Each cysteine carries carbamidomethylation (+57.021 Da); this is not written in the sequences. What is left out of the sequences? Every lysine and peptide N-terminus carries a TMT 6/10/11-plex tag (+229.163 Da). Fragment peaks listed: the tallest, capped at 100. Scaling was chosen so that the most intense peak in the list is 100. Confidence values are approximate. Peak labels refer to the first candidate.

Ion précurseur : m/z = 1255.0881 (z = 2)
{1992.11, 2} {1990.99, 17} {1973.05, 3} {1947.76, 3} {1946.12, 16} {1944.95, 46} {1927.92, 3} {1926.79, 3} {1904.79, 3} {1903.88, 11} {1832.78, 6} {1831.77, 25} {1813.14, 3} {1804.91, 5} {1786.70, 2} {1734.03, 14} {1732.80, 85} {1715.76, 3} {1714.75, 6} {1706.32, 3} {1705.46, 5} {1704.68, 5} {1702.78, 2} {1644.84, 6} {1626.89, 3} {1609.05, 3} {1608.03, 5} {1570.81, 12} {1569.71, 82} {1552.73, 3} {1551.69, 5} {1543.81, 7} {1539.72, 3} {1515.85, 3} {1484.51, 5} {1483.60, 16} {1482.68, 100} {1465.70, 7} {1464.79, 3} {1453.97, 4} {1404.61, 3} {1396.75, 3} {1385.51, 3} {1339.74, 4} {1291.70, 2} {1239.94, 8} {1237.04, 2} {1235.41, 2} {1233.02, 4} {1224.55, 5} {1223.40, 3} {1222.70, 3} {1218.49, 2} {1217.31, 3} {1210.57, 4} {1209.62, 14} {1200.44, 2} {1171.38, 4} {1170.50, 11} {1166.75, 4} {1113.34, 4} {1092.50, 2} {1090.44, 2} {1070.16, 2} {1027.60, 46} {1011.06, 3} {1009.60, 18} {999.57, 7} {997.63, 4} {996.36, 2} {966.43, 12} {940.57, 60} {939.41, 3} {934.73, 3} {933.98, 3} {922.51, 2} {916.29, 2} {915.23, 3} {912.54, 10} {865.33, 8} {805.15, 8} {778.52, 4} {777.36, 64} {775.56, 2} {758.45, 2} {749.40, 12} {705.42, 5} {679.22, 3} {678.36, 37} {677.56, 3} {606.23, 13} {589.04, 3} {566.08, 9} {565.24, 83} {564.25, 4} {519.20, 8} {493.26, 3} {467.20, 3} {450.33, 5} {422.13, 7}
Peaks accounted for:
1482.68  y13
1732.80  y15
565.24  b3
1569.71  y14
777.36  b5
940.57  b6
1944.95  y17
1027.60  b7
678.36  b4
1831.77  y16
1009.60  b7-H2O
1990.99  b16
1483.60  y13 iso1
1946.12  y17 iso1
606.23  y5
749.40  a5
1570.81  y14 iso1
966.43  y8
1170.50  y10
1903.88  b15
912.54  a6
566.08  b3 iso1
519.20  y4
865.33  y7
1543.81  b12
422.13  y3
1465.70  y13-NH3
999.57  a7
1832.78  y16 iso1
1644.84  b13
1714.75  y15-H2O
1551.69  y14-H2O
1804.91  b14
450.33  b2
705.42  y6
1171.38  y10 iso1
1339.74  b10
1113.34  y9
778.52  b5 iso1
1396.75  b11
1904.79  b15 iso1
679.22  b4 iso1
1385.51  y12
1626.89  b13-H2O
922.51  b6-H2O
1992.11  b16 iso1
Sequence: GYDLVYSPQSGFTCVSPCSR
ID confidence: 99%
Alternative assignments: none
Formula: C106[13C]4H166N27[15N]O35S2 | Precursor error: +0.0 ppm | Matched intensity: 82% | Backbone bonds with an ion: 15 of 19 | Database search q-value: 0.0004

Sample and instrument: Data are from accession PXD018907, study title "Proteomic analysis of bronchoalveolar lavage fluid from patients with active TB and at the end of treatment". Sample origin: Homo sapiens. Recorded for this sample: material: bronchoalveolar lavage fluid supernatant; mixed groups: active TB pretreatment and end of treatment in one TMT set; extract: albumin and IgG depleted, C18 StageTip fractionated peptides; fraction: fraction 6. The digesting enzyme was trypsin. Fragmentation was carried out by CID, with Orbitrap Fusion Lumos as the instrument. Fragments were measured at unit resolution, so match them within 0.5 m/z.